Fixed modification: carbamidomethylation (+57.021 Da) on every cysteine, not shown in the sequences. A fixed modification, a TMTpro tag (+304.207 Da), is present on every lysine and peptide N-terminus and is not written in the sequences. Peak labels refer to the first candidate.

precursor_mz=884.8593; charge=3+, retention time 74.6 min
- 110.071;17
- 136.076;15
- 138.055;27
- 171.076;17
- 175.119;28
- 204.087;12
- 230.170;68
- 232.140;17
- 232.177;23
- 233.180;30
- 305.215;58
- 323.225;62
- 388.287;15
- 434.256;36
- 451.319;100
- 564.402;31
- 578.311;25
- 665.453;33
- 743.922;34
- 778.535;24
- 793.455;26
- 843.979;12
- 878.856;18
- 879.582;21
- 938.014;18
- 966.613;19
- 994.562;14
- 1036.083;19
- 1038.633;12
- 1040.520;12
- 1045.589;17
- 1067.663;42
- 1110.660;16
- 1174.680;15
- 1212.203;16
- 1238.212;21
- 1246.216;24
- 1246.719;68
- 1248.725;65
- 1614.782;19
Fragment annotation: none
ID: unknown

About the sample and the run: The biological source of the sample is Homo sapiens. The digest was prepared with trypsin. Tandem mass spectra were obtained on Orbitrap Exploris 480 by means of HCD fragmentation.